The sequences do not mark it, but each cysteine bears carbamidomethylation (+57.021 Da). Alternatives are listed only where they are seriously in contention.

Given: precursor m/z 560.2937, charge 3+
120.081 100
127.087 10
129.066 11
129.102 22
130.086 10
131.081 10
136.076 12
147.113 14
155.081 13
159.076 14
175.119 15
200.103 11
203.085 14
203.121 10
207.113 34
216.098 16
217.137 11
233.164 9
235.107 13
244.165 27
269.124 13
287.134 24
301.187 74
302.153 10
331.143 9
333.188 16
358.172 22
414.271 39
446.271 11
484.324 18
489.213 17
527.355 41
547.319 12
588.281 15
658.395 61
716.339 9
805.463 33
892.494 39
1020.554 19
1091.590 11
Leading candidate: ASQAMVAGASFMLLGPK (prob. 99%)
Modified residues: none
Precursor error: +0.6 ppm
Explained intensity: 87%
Backbone bonds with an ion: 15 of 16
Protein's organism: Coprothermobacter proteolyticus
Stretches of unproven order: A1-S2
Peaks accounted for: 147.113: y1; 244.165: y2; 301.187: y3; 414.271: y4; 527.355: y5; 658.395: y6; 805.463: y7; 892.494: y8; 1020.554: y10; 1091.590: y11; 159.076: b2; 287.134: b3; 358.172: b4; 489.213: b5; 588.281: b6; 716.339: b8; 129.102: y1-H2O; 130.086: y1-NH3; 269.124: b3-H2O; 131.081: a2; 127.087: int GP-CO; 129.066: int AG; 155.081: int GP; 200.103: int QA; 203.085: int AM; 207.113: int SF-CO; 216.098: int SQ; 235.107: int SF; 302.153: int AMV; 331.143: int QAM; 120.081: imm(F)

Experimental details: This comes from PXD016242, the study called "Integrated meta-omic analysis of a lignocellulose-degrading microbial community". Sample details: organism: SEM1b microbial consortium (Ruminiclostridium thermocellum, Coprothermobacter proteolyticus, Methanothermobacter thermautotrophicus and others); material: cells from culture; medium: spruce cellulose medium; time: 13 h. Digestion was done with trypsin. Precursors were fragmented using HCD; instrument: Q Exactive.